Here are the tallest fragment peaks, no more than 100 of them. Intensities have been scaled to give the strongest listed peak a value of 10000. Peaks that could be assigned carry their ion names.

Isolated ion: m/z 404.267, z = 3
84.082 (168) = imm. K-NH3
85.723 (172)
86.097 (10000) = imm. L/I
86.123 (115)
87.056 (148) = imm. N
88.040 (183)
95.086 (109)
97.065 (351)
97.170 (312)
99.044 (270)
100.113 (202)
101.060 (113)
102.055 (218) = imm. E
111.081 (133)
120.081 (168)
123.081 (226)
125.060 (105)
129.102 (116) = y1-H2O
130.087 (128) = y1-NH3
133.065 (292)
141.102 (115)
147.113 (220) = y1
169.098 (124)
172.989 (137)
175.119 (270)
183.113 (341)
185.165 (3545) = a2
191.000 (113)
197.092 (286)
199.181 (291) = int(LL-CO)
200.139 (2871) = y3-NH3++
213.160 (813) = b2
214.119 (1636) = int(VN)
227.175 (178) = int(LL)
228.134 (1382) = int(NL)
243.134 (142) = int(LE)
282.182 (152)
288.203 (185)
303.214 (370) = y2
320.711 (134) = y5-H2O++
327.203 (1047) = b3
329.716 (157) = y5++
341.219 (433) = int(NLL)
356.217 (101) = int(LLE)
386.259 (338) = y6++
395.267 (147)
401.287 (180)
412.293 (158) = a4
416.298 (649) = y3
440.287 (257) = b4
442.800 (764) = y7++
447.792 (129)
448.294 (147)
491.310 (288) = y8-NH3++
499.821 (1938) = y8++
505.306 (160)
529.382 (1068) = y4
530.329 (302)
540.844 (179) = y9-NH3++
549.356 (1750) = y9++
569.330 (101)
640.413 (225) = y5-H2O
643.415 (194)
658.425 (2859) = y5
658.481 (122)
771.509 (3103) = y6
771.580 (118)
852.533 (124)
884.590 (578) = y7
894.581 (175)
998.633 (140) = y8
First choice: IVNLLELIRK 99%
Modified residues: none
Monoisotopic mass: 1209.7809 Da
Explained intensity: 86%
Backbone bonds with an ion: 9 of 9
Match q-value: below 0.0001
Protein match: Uncharacterized protein (Dmel\CG4554, Q9W246)
Taxon: Drosophila melanogaster
Precursor neutral mass: 1209.779 Da
Order taken from the database: none

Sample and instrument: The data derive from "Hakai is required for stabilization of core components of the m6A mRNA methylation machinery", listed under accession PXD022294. Organism of origin: Drosophila melanogaster. Experimental condition: strain: S2R+; material: cells; genotype: control knockdown (lacZ dsRNA). enzyme=trypsin. Measured on Q Exactive Plus (HCD).